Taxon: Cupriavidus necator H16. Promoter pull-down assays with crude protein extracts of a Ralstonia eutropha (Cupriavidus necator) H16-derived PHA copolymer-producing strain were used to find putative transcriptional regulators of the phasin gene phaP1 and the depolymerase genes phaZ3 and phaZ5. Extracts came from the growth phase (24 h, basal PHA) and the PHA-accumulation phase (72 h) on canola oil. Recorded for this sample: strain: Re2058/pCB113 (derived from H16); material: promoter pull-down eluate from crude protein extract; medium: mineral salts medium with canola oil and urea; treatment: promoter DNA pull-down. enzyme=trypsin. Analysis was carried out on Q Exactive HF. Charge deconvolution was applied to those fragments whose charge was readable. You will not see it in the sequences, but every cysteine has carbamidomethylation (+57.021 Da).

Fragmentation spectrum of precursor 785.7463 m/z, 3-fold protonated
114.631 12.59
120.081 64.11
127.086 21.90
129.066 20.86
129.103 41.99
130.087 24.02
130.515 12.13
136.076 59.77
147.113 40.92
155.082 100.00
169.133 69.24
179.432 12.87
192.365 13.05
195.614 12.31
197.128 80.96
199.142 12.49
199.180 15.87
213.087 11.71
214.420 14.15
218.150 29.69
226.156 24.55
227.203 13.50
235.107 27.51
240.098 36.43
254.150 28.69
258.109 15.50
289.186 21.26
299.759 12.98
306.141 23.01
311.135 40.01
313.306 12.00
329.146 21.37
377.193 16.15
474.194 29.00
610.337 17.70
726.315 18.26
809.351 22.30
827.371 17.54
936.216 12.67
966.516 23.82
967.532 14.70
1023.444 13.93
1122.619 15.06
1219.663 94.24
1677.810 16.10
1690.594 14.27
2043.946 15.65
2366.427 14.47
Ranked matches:
  EQAYAYTPVIPGVNTTTLFAAK - 90%
Modifications: none
Error: +0.5 ppm
Bonds covered: 9 of 21
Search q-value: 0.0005
Protein: Outer membrane receptor, TonB dependent (fhuE, Q0K0L0)
Location: 362-383
Species: Cupriavidus necator
Residues the ladder does not order: E1-Q2, Y4-Y6, T7-I10, G12-V13, N14-F19
Fragment assignments: 155.08: int. PG, 1219.66: y12, 197.13: int. PV, 169.13: int. PV-CO, 120.08: imm(F), 136.08: imm(Y), 129.10: y1-H2O, 147.11: y1, 311.14: b3-H2O, 240.10: b2-H2O, 218.15: y2, 474.19: b4-H2O, 254.15: int. PGV, 235.11: int. AY, 130.09: y1-NH3, 966.52: y9, 809.35: b7-H2O, 127.09: int. PG-CO, 329.15: b3, 289.19: y3, 726.32: b6, 610.34: y12 2+, 258.11: b2, 1122.62: y11